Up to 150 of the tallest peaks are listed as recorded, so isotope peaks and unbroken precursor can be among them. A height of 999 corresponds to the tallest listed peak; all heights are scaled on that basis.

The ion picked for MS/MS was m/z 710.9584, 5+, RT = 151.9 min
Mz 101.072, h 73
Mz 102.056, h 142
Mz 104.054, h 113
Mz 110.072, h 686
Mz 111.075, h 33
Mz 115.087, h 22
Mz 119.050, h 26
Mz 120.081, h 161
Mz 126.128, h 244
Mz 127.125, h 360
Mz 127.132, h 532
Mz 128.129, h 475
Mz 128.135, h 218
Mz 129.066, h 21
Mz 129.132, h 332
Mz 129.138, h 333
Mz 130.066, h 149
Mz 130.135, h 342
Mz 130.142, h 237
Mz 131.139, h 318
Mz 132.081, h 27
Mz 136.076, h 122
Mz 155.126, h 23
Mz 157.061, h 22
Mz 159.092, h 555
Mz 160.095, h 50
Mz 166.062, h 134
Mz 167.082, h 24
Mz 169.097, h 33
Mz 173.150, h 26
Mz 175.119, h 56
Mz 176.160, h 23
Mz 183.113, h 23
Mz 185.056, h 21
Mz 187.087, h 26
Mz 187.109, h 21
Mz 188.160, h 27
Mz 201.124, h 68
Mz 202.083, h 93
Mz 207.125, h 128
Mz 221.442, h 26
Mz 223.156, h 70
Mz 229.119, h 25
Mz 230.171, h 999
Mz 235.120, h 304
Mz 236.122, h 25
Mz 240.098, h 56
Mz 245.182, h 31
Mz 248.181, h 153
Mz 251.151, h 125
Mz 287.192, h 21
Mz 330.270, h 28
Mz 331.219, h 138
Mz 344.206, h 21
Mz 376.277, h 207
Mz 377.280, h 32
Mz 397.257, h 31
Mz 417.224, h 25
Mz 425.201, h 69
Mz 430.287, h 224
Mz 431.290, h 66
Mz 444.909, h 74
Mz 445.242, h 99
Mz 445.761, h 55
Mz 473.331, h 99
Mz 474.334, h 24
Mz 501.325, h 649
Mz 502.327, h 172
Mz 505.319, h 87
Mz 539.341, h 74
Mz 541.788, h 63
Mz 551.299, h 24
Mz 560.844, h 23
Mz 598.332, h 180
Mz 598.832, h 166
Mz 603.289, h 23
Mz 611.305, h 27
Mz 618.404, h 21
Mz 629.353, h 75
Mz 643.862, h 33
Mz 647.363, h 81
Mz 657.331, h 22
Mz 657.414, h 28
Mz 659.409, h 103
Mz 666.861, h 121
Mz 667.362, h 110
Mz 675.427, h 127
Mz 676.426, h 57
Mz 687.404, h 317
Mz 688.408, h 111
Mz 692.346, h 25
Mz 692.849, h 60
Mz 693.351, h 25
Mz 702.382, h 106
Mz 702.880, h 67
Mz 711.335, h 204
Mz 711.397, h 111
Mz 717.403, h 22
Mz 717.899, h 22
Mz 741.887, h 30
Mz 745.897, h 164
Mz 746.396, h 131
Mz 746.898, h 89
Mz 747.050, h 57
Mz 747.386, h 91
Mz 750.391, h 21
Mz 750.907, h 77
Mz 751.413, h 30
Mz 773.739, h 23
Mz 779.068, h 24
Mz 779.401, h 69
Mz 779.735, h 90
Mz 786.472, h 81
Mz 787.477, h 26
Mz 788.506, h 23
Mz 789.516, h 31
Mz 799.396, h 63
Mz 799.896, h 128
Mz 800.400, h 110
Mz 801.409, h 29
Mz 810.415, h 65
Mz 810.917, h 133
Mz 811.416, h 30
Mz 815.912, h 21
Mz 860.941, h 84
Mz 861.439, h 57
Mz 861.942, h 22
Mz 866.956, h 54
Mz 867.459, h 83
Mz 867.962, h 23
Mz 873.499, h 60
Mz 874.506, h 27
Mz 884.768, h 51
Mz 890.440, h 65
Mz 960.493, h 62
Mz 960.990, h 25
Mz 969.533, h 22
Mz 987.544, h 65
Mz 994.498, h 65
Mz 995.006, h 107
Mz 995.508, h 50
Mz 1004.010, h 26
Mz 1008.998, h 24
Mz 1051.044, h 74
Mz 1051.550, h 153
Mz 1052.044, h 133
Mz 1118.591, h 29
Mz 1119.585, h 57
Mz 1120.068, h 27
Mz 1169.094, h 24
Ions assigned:
tag ion: 230.171
imm(H): 110.072
b3: 501.325
imm(W): 159.092
reporter ion: 127.132
reporter ion: 128.129
reporter ion: 127.125
reporter ion: 130.135
reporter ion: 129.138
reporter ion: 129.132
reporter ion: 131.139
b4: 687.404
internal-PH: 235.120
reporter ion: 126.128
reporter ion: 130.142
b2: 430.287
reporter ion: 128.135
y1: 376.277
y7^2: 598.332
b3+i: 502.327
y7^2+i: 598.832
y10^2: 745.897
y16-H3PO4^2+i: 1051.550
imm(E): 102.056
b1: 331.219
y16-H3PO4^2+2i: 1052.044
y10^2+i: 746.396
internal-PH-CO: 207.125
internal-HL: 251.151
imm(Y): 136.076
y8^2: 666.861
imm(M): 104.054
b4+i: 688.408
y8^2+i: 667.362
y15-H3PO4^2+i: 995.006
y9^2: 702.382
a4: 659.409
a3: 473.331
y8^3+i: 445.242
internal-SN: 202.083
y10^2+2i: 746.898
b14-H3PO4^2: 860.941
y12^2+i: 867.459
b5: 786.472
y8^3: 444.909
y2: 539.341
y16-H3PO4^2: 1051.044
internal-HL-CO: 223.156
internal-DI-CO: 201.124
y9^2+i: 702.880
b2+i: 431.290
b7: 987.544
y15-H3PO4^2: 994.498
y11^2: 810.415
y6^2: 541.788
b6: 873.499
b14-H3PO4^2+i: 861.439
y12^2: 866.956
y15-H3PO4^2+2i: 995.508
imm(W)+i: 160.095
internal-VS-H2O: 169.097
imm(H)+i: 111.075
y1+i: 377.280
b8: 1118.591
b6+i: 874.506
b5+i: 787.477
internal-PH+i: 236.122
internal-DI: 229.119
a3+i: 474.334
y12^2+2i: 867.962
b14-H3PO4^2+2i: 861.942
b7-H2O: 969.533
internal-VS: 187.109
Assignment: (tmt)-TVAWVSNMPHLS(ph)ADIESAHIEREEYK(tmt)
ID confidence: confident
Monoisotopic mass: 3549.7369 Da
Matched intensity: 75%
Bond coverage: 17 of 25
Protein match: Ras/Rap GTPase-activating protein SynGAP (Syngap1, F6SEU4)
Protein positions: 1151-1176
Taxon: Mus musculus
Neutral mass: 3549.756 Da
Order not fixed by the main ion series: P9-D14, E21-E24

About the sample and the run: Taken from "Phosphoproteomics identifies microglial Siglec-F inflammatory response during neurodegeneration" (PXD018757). Species of origin: Mus musculus. Peptides were produced with trypsin as the protease. Fragmentation = HCD.